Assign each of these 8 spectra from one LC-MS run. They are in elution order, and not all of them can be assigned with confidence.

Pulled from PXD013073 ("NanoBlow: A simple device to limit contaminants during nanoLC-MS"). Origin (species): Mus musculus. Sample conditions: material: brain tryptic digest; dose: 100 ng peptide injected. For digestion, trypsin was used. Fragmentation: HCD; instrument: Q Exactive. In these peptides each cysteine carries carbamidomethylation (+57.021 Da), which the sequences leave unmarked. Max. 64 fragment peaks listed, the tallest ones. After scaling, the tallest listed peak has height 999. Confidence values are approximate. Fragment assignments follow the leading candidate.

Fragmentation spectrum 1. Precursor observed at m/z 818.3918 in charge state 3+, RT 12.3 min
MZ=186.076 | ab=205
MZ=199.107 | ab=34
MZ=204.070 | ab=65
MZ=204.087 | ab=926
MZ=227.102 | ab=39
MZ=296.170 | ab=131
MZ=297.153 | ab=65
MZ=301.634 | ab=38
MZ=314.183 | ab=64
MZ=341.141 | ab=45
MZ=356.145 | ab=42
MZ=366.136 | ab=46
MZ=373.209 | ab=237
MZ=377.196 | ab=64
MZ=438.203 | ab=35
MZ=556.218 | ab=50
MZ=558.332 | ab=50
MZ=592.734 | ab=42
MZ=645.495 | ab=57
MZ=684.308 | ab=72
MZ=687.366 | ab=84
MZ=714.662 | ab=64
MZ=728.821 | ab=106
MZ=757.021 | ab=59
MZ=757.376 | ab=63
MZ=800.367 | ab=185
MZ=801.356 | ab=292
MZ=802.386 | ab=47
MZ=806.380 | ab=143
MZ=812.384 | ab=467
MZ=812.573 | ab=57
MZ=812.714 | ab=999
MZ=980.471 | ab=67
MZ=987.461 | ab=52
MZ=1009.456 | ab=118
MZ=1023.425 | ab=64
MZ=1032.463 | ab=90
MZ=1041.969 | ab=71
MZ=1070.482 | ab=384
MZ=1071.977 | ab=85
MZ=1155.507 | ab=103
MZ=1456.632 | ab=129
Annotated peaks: y3 +PEK (373.209), y5 +GK (558.332), y6 +E (687.366), y7 +D (802.386), y9 +GQ (987.461), y13 (1456.632), y13++ (728.821), y19++ (1070.482), b3 +QGK (314.183), b3-H2O (296.170), b3-NH3 (297.153), b9-NH3 (980.471), b19-NH3++ (1032.463), p-H2O+++ (812.384), p-NH3+++ (812.714), internal PE-CO (199.107), internal PE (227.102), internal PEE (356.145), internal PEEEA (556.218)
Proposed peptide: QGKPEEEAKPDEQGQDEGKPEK
Est. probability: 90%
Share of listed intensity explained: 52%
Bonds covered: 7 of 21
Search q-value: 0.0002

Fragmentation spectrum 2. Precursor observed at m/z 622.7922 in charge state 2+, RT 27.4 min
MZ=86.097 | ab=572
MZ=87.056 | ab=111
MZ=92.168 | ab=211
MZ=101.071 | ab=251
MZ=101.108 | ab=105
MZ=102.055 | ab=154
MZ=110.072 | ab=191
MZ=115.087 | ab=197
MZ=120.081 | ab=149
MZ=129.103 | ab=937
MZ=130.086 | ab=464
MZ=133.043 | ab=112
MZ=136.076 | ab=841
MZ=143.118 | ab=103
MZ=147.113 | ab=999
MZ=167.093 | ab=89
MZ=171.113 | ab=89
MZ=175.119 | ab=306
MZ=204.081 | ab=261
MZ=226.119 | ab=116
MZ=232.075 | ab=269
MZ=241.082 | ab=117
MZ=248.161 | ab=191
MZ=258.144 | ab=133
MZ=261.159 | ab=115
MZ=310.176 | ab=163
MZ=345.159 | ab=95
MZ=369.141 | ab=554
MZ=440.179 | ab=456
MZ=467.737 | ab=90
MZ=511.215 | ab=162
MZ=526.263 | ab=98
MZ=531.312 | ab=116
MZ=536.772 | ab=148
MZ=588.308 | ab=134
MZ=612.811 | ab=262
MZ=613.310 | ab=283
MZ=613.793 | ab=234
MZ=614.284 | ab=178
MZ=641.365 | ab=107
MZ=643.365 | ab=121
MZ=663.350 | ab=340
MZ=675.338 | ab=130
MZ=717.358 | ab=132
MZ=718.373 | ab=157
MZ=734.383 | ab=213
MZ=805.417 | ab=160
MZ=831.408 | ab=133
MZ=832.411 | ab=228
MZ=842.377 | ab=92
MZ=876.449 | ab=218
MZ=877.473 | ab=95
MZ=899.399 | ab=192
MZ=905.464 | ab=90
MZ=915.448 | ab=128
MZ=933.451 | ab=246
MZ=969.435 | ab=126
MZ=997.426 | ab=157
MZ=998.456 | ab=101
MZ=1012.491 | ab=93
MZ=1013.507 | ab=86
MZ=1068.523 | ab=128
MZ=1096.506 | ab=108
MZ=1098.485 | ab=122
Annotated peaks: y1 +K (147.113), y7 (805.417), y8 +A (876.449), y9 +G (933.451), b4 (369.141), b5 +A (440.179), b10 (969.435), b11 +E (1098.485), y1-H2O (129.103), y1-NH3 (130.086), y2-H2O (258.144), y9-H2O (915.448), p-H2O++ (613.793), p-NH3++ (614.284), imm. Q (101.071), imm. K (101.108), imm. E (102.055)
Proposed peptide: [Gln->pyro-Glu]-QAEGAQSKADEK
Est. probability: 90%
Share of listed intensity explained: 40%
Bonds covered: 5 of 11
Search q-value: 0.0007
Protein: Phosphatidylinositol 4-phosphate 5-kinase type-1 gamma (Pip5k1c, O70161)

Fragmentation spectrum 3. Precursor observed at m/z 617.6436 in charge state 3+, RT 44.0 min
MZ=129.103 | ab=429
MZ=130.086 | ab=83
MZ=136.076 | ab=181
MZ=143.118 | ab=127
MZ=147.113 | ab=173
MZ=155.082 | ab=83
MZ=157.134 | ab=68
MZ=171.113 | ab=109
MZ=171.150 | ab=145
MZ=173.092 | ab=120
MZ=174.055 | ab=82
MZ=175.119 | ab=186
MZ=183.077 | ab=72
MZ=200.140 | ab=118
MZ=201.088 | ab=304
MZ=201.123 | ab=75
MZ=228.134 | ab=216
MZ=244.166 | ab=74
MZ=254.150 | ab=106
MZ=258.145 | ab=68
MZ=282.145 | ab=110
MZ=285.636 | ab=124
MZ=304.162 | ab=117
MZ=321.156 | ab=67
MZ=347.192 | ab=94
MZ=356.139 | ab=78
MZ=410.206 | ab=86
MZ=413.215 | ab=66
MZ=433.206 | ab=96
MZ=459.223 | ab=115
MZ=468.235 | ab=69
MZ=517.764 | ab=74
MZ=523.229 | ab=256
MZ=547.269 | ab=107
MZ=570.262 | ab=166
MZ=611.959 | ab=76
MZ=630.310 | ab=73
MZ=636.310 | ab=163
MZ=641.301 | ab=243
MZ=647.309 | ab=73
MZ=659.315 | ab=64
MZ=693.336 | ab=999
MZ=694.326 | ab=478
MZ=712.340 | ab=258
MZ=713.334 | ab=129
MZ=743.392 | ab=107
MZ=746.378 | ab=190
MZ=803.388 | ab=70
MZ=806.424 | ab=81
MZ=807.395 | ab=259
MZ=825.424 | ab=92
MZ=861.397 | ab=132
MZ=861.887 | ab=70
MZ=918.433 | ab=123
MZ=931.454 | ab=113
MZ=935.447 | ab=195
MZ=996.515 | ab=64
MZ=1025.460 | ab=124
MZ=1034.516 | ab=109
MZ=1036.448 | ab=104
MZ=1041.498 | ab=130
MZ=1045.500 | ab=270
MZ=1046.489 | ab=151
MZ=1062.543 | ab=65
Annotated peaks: y1 +R (175.119), y4 +STC (523.229), y5 +L (636.310), y6 +G (693.336), y7 +I (806.424), b5 (647.309), b6 +V (746.378), b7 +G (803.388), b8 +Q (931.454), b9 +N (1045.500), p-NH3+++ (611.959), internal GLS (258.145), internal GQNI (413.215), imm. Y (136.076)
Proposed peptide: KPEEYVGQNIGLSTCR
Est. probability: 99%
Share of listed intensity explained: 30%
Bonds covered: 9 of 15
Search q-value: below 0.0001
Protein: NmrA-like family domain-containing protein 1 (Nmral1, Q8K2T1)
Likely interfering peptide: KFEEFQTDLAAHEER [z=3] - y2 (304.162), y3 (433.206), y4 (570.262), y5 (641.301), y6 (712.340), y7 (825.424), b8 (1025.460), y9 (1041.498)

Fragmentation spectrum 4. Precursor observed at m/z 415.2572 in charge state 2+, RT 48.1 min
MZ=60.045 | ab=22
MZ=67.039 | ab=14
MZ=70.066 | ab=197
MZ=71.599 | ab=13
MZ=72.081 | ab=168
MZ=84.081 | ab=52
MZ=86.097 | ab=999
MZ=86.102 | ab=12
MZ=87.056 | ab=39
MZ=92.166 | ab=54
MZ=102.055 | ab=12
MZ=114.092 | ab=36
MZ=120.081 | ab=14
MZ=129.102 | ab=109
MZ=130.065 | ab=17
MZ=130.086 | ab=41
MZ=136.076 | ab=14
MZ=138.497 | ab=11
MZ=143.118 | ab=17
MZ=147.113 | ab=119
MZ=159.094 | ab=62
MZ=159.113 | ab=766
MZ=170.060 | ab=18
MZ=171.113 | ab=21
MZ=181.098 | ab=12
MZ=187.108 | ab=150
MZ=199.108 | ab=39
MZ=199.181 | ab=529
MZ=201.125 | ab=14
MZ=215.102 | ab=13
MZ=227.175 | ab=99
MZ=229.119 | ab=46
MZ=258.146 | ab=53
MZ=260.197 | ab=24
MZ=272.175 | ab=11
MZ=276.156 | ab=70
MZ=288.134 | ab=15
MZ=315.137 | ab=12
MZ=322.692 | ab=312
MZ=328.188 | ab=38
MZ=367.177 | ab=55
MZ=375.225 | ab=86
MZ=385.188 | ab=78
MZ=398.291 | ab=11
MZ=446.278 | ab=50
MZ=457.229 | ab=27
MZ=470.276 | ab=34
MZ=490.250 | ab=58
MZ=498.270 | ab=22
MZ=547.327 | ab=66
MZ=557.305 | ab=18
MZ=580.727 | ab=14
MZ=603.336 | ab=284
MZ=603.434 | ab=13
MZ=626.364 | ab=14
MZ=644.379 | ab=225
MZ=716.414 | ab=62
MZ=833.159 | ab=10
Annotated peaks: y1 +K (147.113), y2 +E (276.156), y3 +V (375.225), y4 +D (490.250), y5 +L (603.336), y6 +I (716.414), b2 +LI (227.175), y1-H2O (129.102), y1-NH3 (130.086), y2-H2O (258.146), a2 (199.181), internal DV-CO (187.108), internal LD-CO (201.125), internal DV (215.102), internal LD (229.119), internal LDV (328.188), internal LDVE (457.229), imm. V (72.081), imm. K-NH3 (84.081), imm. L/I (86.097), imm. E (102.055)
Proposed peptide: LILDVEK
Est. probability: 99%
Share of listed intensity explained: 56%
Bonds covered: 6 of 6
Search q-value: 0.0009

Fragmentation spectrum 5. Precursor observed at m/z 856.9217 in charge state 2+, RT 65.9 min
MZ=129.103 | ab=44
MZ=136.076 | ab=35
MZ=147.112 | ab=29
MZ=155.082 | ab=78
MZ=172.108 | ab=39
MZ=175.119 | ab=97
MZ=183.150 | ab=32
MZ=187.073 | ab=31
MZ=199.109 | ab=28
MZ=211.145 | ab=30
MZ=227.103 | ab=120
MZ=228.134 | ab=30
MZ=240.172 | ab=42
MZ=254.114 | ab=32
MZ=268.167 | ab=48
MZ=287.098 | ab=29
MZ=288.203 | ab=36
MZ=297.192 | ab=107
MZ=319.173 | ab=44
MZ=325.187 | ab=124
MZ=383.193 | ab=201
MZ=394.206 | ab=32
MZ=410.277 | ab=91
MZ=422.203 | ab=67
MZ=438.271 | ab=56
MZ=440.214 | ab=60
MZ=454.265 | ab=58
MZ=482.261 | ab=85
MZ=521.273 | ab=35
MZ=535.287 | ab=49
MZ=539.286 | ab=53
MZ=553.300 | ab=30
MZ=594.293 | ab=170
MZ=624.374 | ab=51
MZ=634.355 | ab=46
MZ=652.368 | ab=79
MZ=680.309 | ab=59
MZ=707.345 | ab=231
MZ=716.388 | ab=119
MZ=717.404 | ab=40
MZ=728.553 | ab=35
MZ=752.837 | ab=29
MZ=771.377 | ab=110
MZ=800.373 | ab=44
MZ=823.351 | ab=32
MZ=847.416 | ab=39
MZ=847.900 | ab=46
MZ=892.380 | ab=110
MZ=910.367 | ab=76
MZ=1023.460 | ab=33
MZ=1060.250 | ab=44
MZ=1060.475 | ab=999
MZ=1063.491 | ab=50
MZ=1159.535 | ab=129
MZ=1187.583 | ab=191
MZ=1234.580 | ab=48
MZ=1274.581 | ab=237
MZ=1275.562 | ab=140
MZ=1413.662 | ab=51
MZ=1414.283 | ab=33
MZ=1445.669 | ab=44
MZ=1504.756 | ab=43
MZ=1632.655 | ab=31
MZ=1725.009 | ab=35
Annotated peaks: y1 +R (175.119), y3 +SG (319.173), y6 +HLF (716.388), y11 (1187.583), y11++ (594.293), y13 +PE (1413.662), y13++ (707.345), b2 +EG (187.073), p-H2O++ (847.900)
Proposed peptide: EGLPEPSDATHLFSGR
Est. probability: 90%
Share of listed intensity explained: 18%
Bonds covered: 6 of 15
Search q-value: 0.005
Protein: Disintegrin and metalloproteinase domain-containing protein 11 (Adam11, Q9R1V4)

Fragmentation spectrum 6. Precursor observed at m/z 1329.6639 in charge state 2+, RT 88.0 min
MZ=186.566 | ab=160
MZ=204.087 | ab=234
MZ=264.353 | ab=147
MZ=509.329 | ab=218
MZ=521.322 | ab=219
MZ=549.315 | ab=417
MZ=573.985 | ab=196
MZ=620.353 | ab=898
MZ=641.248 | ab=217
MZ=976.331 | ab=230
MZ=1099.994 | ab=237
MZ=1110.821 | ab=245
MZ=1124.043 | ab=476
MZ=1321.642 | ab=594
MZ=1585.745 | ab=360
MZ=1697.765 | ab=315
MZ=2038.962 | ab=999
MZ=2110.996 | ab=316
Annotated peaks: y12 (1585.745), y16 (2038.962), y18++ +HA (1124.043), b5 (549.315), b6 +A (620.353), y13-NH3 (1697.765), a5 (521.322)
Proposed peptide: GIIQHAPNLENIELYWNSYNNR
Est. probability: 60%

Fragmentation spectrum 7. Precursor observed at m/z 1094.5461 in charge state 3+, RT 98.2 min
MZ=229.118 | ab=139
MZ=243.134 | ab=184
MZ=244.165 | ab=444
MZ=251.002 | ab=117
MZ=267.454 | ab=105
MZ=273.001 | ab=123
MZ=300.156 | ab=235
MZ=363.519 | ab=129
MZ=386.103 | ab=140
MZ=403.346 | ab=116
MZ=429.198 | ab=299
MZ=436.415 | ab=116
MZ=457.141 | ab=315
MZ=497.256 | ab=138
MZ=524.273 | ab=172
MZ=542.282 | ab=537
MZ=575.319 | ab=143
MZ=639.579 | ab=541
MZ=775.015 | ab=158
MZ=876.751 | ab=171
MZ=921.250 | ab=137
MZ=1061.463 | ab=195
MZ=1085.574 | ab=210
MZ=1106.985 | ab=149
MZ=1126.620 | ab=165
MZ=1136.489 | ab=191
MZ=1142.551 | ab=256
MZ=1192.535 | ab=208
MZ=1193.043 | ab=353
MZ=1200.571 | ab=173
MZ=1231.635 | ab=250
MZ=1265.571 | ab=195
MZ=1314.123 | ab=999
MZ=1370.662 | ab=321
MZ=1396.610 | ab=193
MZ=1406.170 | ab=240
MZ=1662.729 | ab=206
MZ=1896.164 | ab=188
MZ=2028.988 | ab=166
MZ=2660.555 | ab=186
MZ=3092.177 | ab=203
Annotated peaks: y2 +PK (244.165), y5 +SMI (575.319), y11 (1231.635), y20++ (1142.551), y22++ +MD (1265.571), y23++ +P (1314.123), y24++ +L (1370.662), y25++ +A (1406.170), b2 +EL (243.134), b5 +LDA (542.282), b5-H2O (524.273), internal LDA (300.156)
Proposed peptide: ELLDALPMDAYTHGCILHPELTTDSMIPK
Est. probability: 90%
Share of listed intensity explained: 42%
Bonds covered: 9 of 28
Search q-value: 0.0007
Protein: Ganglioside-induced differentiation-associated protein 1-like 1 (Gdap1l1, Q8VE33)

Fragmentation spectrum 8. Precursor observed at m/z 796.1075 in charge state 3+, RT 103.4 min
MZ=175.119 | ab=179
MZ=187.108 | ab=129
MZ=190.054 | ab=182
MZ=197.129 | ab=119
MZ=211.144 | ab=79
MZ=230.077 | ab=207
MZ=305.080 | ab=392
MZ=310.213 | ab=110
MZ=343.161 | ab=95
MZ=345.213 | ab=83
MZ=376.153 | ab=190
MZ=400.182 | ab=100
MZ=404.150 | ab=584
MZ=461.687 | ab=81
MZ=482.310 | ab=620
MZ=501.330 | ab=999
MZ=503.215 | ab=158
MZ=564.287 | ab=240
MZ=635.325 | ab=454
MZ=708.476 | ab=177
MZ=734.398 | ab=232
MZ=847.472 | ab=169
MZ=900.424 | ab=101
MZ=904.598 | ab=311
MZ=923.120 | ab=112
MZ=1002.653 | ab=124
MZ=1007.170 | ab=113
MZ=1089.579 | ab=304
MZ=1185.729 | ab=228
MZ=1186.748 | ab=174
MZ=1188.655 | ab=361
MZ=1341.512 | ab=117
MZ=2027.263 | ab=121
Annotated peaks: y1 +R (175.119), y4 +PPL (482.310), y6 +LI (708.476), y8 +PV (904.598), y9++ +P (501.330), y11 +PS (1185.729), b2 +DN (230.077), b3 +L (343.161), b4 +G (400.182), internal PVL (310.213)
Proposed peptide: DNLGISADNLTSPSPPVLIPPLR
Est. probability: 90%
Share of listed intensity explained: 40%
Bonds covered: 9 of 22
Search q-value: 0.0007
Protein: Ral GTPase-activating protein subunit alpha-1 (Ralgapa1, Q6GYP7)